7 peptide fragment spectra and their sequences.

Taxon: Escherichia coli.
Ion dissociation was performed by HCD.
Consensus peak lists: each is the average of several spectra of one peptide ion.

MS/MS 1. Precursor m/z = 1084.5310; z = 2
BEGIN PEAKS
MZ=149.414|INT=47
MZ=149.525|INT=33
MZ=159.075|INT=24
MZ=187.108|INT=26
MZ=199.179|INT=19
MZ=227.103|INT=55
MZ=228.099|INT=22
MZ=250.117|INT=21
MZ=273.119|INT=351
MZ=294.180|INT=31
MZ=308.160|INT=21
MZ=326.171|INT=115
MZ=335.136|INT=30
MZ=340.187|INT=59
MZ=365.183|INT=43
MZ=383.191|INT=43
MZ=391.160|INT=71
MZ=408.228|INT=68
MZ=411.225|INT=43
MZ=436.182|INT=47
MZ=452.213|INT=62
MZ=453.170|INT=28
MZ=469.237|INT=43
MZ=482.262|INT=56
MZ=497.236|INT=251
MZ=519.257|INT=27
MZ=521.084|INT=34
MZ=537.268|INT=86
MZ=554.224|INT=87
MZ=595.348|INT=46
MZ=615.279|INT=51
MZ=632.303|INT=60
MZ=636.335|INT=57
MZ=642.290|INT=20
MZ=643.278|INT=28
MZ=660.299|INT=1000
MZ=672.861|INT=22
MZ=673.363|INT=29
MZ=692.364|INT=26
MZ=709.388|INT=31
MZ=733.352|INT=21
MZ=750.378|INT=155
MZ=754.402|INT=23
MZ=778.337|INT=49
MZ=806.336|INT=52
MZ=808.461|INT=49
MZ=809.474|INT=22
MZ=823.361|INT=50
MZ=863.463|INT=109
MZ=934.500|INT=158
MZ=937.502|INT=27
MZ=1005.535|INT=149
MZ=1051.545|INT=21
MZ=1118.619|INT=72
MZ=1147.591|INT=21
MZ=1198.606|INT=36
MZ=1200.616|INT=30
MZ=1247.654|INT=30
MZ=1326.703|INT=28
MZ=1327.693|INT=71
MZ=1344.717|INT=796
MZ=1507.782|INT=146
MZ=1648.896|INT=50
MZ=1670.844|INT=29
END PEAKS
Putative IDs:
  Q[Gln->pyro-Glu]ITGN[Deamidated]YYPELAALNVENFK, probability 99%
What each peak is: 159.075 (internal TG) | 227.103 (internal PE) | 294.180 (y_2) | 308.160 (b_3-H2O) | 326.171 (b_3) | 340.187 (internal PEL) | 365.183 (b_4-H2O) | 383.191 (b_4) | 391.160 (internal ENF) | 408.228 (y_3) | 411.225 (internal PELA) | 482.262 (internal PELAA) | 519.257 (y_4-H2O) | 537.268 (y_4) | 595.348 (internal PELAAL) | 636.335 (y_5) | 643.278 (b_6-H2O) | 672.861 (y_12²⁺) | 673.363 (y_12²⁺ M+1) | 733.352 (y_6-NH3) | 750.378 (y_6) | 806.336 (b_7-H2O) | 863.463 (y_7) | 934.500 (y_8) | 1005.535 (y_9) | 1118.619 (y_10) | 1247.654 (y_11) | 1326.703 (y_12-H2O) | 1327.693 (y_12-NH3) | 1344.717 (y_12) | 1507.782 (y_13) | 1670.844 (y_14)

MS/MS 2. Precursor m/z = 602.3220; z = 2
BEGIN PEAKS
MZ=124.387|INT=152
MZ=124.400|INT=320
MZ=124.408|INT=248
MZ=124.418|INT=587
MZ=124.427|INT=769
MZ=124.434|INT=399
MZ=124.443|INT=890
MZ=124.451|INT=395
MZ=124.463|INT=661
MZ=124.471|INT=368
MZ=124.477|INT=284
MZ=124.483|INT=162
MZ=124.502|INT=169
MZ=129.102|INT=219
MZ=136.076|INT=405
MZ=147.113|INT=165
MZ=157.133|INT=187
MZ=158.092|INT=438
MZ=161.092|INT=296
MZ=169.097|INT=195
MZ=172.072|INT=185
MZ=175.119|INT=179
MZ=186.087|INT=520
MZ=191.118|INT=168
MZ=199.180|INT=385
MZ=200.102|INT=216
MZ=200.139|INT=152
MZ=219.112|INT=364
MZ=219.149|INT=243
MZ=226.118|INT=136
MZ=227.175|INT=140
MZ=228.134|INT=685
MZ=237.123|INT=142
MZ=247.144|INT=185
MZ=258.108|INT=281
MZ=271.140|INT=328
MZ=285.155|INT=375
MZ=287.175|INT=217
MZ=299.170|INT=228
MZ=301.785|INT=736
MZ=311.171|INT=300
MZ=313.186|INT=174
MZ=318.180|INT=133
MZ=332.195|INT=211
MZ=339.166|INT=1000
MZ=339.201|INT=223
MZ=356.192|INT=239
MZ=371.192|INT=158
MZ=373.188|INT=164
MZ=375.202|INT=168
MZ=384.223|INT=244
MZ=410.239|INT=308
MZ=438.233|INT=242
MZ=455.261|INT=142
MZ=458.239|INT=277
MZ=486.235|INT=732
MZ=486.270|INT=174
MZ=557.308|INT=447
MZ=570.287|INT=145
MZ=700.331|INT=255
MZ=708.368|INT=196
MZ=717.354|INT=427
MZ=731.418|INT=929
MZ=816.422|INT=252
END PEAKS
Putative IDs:
  QAIEQFVINAA, probability 90%
What each peak is: 161.092 (y_2) | 200.102 (b_2) | 258.108 (y_3-NH3) | 313.186 (b_3) | 371.192 (y_4-NH3) | 570.287 (b_5) | 700.331 (b_6-NH3) | 717.354 (b_6) | 816.422 (b_7)

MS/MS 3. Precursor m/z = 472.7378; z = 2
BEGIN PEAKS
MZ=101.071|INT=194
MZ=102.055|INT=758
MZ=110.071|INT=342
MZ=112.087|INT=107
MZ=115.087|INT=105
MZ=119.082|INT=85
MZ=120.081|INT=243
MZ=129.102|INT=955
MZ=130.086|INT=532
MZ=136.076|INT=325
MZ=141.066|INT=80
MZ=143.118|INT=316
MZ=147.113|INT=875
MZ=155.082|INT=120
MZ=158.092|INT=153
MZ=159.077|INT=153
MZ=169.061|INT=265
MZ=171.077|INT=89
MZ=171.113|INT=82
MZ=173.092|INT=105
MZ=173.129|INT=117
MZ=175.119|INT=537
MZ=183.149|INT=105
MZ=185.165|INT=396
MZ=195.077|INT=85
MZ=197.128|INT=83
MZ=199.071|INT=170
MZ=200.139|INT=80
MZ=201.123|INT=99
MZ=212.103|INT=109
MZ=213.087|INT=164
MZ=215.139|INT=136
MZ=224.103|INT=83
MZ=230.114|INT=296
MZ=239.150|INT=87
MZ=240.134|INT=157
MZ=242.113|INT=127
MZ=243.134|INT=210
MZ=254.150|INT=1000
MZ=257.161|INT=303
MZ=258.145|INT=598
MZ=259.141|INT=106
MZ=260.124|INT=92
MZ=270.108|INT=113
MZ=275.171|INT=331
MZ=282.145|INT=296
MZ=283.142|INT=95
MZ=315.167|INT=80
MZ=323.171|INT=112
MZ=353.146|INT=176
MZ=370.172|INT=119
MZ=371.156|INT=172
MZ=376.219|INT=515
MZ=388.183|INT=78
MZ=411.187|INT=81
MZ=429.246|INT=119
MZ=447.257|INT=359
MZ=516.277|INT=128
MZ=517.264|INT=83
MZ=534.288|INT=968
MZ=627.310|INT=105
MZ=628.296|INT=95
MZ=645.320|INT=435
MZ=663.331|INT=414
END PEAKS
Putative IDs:
  Q[Gln->pyro-Glu]GIESATQK, probability 99%
What each peak is: 101.071 (imm. Q) | 102.055 (imm. E) | 129.102 (y_1-H2O) | 130.086 (y_1-NH3) | 141.066 (a_2) | 143.118 (internal GI-CO) | 147.113 (y_1) | 155.082 (internal AT-H2O) | 159.077 (internal SA) | 169.061 (b_2) | 171.113 (internal GI) | 173.092 (internal AT) | 212.103 (internal TQ-H2O) | 215.139 (internal IE-CO) | 230.114 (internal TQ) | 242.113 (internal SAT-H2O) | 243.134 (internal IE) | 254.150 (a_3) | 257.161 (y_2-H2O) | 258.145 (y_2-NH3) | 260.124 (internal SAT) | 275.171 (y_2) | 282.145 (b_3) | 376.219 (y_3) | 388.183 (internal SATQ) | 411.187 (b_4) | 429.246 (y_4-H2O) | 447.257 (y_4) | 516.277 (y_5-H2O) | 517.264 (y_5-NH3) | 534.288 (y_5) | 645.320 (y_6-H2O) | 663.331 (y_6)

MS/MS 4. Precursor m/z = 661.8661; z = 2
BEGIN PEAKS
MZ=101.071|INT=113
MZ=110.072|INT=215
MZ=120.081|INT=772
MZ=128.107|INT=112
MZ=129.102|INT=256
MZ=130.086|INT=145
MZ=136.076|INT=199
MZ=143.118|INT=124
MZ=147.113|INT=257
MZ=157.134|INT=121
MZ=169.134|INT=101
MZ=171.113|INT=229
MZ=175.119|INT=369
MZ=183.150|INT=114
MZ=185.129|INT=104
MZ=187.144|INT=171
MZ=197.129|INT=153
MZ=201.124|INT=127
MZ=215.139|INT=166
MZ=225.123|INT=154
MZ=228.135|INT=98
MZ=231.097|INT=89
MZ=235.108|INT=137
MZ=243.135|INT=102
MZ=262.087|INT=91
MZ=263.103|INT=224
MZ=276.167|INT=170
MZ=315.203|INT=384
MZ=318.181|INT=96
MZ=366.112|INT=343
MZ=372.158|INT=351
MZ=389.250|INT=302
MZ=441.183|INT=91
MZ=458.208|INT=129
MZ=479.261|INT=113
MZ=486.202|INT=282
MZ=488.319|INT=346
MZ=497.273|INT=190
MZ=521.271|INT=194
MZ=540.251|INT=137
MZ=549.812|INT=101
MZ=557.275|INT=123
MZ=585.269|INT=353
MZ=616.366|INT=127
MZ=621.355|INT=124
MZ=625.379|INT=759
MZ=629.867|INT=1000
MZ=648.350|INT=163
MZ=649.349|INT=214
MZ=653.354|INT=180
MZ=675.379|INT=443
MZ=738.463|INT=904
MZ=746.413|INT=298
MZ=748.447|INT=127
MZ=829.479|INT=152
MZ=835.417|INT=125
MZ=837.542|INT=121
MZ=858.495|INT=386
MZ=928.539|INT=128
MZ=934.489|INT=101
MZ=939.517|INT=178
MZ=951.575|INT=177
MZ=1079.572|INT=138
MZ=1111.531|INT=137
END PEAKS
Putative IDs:
  Q[Gln->pyro-Glu]LM[Oxidation]NVLHVITR, probability 99%
What each peak is: 110.072 (imm. H) | 175.119 (y_1) | 197.129 (a_2) | 225.123 (b_2) | 276.167 (y_2) | 372.158 (b_3) | 389.250 (y_3) | 458.208 (a_4) | 486.202 (b_4) | 488.319 (y_4) | 521.271 (b_5-CH4SO) | 549.812 (y_9²⁺) | 557.275 (a_5) | 585.269 (b_5) | 625.379 (y_5) | 629.867 (p-CH4SO²⁺) | 653.354 (p-NH3²⁺) | 738.463 (y_6) | 835.417 (b_7) | 934.489 (b_8) | 951.575 (y_8)

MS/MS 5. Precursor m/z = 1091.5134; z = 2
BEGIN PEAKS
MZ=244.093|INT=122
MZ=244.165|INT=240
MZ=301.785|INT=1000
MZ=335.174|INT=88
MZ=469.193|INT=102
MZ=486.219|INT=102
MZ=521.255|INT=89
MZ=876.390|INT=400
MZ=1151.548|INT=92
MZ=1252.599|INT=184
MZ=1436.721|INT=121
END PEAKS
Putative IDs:
  QDLEMEALTFKPEEWGMK, probability 90%
What each peak is: 244.093 (b_2) | 335.174 (y_3) | 469.193 (b_4-NH3) | 486.219 (b_4) | 521.255 (y_4) | 876.390 (y_7) | 1151.548 (y_9) | 1252.599 (y_10) | 1436.721 (y_12)

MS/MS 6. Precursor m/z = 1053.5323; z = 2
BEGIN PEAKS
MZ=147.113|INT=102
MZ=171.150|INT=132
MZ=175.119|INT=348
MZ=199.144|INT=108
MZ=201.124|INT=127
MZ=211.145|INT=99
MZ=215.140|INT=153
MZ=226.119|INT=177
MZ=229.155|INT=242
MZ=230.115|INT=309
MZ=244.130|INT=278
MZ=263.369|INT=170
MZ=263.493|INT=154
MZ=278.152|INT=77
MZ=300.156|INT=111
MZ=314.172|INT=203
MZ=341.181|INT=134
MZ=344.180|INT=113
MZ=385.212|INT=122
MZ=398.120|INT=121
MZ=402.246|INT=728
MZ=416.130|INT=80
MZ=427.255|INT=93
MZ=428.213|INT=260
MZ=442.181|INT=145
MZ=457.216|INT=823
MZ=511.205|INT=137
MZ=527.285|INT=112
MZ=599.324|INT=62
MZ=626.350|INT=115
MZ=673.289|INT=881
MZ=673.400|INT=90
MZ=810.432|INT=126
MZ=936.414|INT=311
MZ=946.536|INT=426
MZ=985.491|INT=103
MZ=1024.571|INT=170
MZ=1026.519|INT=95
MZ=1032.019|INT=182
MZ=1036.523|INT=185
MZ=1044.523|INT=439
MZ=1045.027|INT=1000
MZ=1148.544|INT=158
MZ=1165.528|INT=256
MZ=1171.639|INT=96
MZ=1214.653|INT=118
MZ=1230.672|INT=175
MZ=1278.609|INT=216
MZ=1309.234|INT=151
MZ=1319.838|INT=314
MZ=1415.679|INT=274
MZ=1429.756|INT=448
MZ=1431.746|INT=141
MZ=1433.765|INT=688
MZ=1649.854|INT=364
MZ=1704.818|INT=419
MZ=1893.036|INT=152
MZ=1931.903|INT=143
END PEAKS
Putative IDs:
  RANDTDYGLAAGIVTADLNR, probability 90%
What each peak is: 175.119 (y_1) | 201.124 (internal VT) | 300.156 (internal ADL) | 402.246 (y_3) | 457.216 (b_4) | 673.289 (b_6) | 1044.523 (p-H2O²⁺) | 1045.027 (p-NH3²⁺) | 1148.544 (b_11) | 1433.765 (y_14) | 1649.854 (y_16) | 1704.818 (b_17)

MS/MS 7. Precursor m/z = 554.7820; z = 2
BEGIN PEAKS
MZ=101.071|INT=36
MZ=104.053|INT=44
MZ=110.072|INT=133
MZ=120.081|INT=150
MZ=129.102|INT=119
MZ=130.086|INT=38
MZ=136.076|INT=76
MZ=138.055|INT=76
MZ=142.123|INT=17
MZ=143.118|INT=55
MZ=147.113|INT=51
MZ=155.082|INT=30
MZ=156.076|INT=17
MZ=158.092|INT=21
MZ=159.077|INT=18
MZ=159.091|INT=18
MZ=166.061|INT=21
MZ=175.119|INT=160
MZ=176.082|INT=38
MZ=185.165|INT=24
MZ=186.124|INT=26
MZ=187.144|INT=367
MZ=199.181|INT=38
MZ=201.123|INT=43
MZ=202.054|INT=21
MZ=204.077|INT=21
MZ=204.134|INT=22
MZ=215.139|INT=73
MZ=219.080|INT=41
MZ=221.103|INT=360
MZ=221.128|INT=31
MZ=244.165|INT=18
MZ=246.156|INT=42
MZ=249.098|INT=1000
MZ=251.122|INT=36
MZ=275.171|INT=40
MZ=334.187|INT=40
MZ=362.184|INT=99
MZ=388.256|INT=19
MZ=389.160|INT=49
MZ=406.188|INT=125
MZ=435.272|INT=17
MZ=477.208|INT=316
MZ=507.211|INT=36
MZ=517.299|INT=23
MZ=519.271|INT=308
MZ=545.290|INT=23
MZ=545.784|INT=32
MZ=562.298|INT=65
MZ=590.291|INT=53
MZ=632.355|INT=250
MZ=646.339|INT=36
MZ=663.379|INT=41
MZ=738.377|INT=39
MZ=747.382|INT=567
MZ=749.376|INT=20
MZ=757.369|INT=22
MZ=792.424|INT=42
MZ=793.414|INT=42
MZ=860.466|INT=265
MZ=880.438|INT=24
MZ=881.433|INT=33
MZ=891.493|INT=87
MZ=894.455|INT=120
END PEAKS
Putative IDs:
  Q[Gln->pyro-Glu]HIDILC[Carbamidomethyl]AR, probability 99%
What each peak is: 110.072 (imm. H) | 158.092 (y_1-NH3) | 175.119 (y_1) | 221.103 (a_2) | 246.156 (y_2) | 249.098 (b_2) | 334.187 (a_3) | 362.184 (b_3) | 389.160 (y_3-NH3) | 406.188 (y_3) | 477.208 (b_4) | 519.271 (y_4) | 562.298 (a_5) | 590.291 (b_5) | 632.355 (y_5) | 747.382 (y_6) | 860.466 (y_7)